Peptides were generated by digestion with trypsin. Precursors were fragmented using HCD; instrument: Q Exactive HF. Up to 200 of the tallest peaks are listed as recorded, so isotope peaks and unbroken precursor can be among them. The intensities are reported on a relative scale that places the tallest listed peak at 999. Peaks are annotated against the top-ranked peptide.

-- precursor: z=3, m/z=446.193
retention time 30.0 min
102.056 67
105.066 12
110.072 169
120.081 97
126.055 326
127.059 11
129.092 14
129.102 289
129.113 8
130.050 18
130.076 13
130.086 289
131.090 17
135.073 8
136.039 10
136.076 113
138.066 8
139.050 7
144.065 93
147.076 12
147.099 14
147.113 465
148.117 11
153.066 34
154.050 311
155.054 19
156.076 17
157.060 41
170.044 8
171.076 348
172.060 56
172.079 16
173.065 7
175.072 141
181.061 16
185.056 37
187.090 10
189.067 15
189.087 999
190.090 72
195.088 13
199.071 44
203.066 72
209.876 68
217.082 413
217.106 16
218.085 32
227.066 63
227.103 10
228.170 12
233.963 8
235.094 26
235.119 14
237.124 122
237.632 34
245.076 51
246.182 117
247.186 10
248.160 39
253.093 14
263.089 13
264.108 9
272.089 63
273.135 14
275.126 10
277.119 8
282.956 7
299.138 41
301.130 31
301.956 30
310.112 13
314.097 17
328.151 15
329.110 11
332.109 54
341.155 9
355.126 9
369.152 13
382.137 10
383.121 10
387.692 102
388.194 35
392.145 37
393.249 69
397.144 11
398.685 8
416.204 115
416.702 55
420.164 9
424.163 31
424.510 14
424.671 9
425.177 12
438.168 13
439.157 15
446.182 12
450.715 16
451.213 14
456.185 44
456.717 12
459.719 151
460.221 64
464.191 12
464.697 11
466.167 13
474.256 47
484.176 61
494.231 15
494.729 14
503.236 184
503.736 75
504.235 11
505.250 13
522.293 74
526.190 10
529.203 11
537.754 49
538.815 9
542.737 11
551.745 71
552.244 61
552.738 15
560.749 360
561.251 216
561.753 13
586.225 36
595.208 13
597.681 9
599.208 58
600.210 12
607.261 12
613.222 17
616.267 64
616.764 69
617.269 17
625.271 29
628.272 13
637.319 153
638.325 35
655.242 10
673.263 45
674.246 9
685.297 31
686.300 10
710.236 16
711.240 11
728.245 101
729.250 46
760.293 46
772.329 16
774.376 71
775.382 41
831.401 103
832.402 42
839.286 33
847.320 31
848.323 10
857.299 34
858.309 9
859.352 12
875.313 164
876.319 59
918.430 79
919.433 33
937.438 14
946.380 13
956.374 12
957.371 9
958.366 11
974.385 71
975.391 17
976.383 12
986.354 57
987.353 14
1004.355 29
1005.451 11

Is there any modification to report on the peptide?
No, none to report.

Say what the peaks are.
102.056 -> Imm-E; 110.072 -> Imm-H; 120.081 -> Imm-F; 129.102 -> y1-H2O; 130.086 -> y1-NH3; 131.090 -> y1-NH3 iso1; 147.076 -> internal SS-CO; 147.113 -> y1; 148.117 -> y1 iso1; 157.060 -> internal SS-H2O; 175.072 -> internal SS; 185.056 -> internal DS-H2O; 189.087 -> a2; 190.090 -> a2 iso1; 195.088 -> internal GH; 199.071 -> b2-H2O; 203.066 -> internal DS; 217.082 -> b2; 218.085 -> b2 iso1; 227.066 -> internal ED-H2O; 228.170 -> y2-H2O; 245.076 -> internal ED; 246.182 -> y2; 247.186 -> y2 iso1; 253.093 -> internal HD; 277.119 -> internal EF; 310.112 -> internal GHD; 314.097 -> b3-H2O; 332.109 -> b3; 369.152 -> internal SSGH; 382.137 -> internal HDE; 387.692 -> y6++; 388.194 -> y6++ iso1; 392.145 -> internal DEF; 393.249 -> y3; 397.144 -> internal SGHD; 416.204 -> y7++; 416.702 -> y7++ iso1; 439.157 -> internal GHDE; 450.715 -> y8-H2O++; 451.213 -> y8-H2O++ iso1; 459.719 -> y8++; 460.221 -> y8++ iso1; 494.231 -> y9-H2O++; 494.729 -> y9-H2O++ iso1; 503.236 -> y9++; 503.736 -> y9++ iso1; 504.235 -> y9++ iso2; 522.293 -> y4; 529.203 -> internal HDEF; 551.745 -> y10-H2O++; 552.244 -> y10-H2O++ iso1; 560.749 -> y10++; 561.251 -> y10++ iso1; 561.753 -> y10++ iso2; 616.267 -> y11-H2O++; 616.764 -> y11-H2O++ iso1; 617.269 -> y11-H2O++ iso2; 625.271 -> y11++; 637.319 -> y5; 638.325 -> y5 iso1; 774.376 -> y6; 775.382 -> y6 iso1; 831.401 -> y7; 832.402 -> y7 iso1; 918.430 -> y8; 919.433 -> y8 iso1

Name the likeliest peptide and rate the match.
{"SEDSSGHDEFVK": "very strong"}

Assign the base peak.
Assignment for m/z 189.087: a2, i.e. the first 2 residues (SE), charge 1+, minus CO.

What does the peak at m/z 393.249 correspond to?
The ion observed at m/z 393.249 is y3. It represents the last 3 residues (FVK), charge 1+.

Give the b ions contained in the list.
b2 and b3.

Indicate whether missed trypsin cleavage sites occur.
It has none.